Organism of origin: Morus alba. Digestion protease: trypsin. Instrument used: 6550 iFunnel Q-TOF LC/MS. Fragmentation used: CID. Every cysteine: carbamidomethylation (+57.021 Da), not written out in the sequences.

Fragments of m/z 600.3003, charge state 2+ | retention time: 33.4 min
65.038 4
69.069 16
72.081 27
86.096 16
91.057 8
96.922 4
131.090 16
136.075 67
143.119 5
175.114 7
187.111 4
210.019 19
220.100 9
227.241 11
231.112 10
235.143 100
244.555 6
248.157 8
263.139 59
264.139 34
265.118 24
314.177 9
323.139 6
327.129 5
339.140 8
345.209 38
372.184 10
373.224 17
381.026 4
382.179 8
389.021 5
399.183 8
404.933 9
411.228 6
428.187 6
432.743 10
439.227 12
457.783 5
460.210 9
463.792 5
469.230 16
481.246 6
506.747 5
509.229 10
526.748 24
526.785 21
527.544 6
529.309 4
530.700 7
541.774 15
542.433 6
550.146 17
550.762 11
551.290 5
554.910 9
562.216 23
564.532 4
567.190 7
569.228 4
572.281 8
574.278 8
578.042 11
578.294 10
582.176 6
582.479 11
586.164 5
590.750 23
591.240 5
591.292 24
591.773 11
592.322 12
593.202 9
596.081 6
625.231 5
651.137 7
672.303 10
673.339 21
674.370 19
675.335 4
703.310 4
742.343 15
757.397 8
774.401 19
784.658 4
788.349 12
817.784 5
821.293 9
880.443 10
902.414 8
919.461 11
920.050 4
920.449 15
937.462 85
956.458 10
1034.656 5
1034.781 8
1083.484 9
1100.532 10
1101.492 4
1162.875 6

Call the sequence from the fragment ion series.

From precursor m/z 600.3003 and charge 2+, the neutral mass comes to 1198.586 Da.

y series from the C-terminal end, starting value H2O + H+ (19.018):
y2 248.157: +229.139 = a gap, perhaps K + T
y3 345.209: +97.052 = P
y5 574.278: +229.069 = a gap, perhaps D + N
y6 673.339: +99.061 = V
y7 774.401: +101.062 = T
y8 937.462: +163.061 = Y
y9 1100.532: +163.070 = Y
MH+ minus the last y ion: 99.06 = V

So far the sequence reads VYYTV[gap 229.069]P[gap 229.139], with masses in place of the unread parts.

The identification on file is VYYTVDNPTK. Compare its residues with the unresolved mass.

Gap 229.069 -> DN (229.070)
Gap 229.139 -> TK (229.143)
The peptide's calculated mass is 1198.587 Da.

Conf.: near certain
Assignments: 72.08 = imm(V); 136.08 = imm(Y); 235.14 = a2; 248.16 = y2; 263.14 = b2; 265.12 = internal YT; 327.13 = internal YY; 345.21 = y3; 469.23 = y8^2+; 509.23 = b4-18; 550.76 = y9^2+; 574.28 = y5; 591.29 = precursor-18^2+; 591.77 = precursor-17^2+; 673.34 = y6; 774.40 = y7; 919.46 = y8-18; 920.45 = y8-17; 937.46 = y8; 1083.48 = y9-17; 1100.53 = y9